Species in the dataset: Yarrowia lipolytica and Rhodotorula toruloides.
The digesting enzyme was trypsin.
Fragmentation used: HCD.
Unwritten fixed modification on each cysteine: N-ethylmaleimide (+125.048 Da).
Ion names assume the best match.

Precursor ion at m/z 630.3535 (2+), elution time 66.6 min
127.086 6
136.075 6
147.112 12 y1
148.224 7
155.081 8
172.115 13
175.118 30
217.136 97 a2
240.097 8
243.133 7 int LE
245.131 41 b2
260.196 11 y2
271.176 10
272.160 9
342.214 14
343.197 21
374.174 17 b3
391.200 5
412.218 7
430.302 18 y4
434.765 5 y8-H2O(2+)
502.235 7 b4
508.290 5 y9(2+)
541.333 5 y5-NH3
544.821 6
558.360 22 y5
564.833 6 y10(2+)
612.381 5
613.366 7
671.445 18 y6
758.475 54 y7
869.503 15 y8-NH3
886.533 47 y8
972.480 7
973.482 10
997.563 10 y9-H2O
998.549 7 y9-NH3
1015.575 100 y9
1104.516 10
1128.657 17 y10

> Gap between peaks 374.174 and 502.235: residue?
The match is glutamine (Q): gap 128.061, residue mass 128.059.

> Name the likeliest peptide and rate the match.
MLEQSIQGLIK
Conf.: 99%

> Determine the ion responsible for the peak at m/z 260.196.
The peak at m/z 260.196 is y2: the last 2 residues (IK), charge 1+.

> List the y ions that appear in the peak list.
y1, y2, y4, y5, y6, y7, y8, y9 and y10.

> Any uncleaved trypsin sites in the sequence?
No, none.

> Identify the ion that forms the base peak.
That's y9 at m/z 1015.575, in other words the last 9 residues (EQSIQGLIK), charge 1+.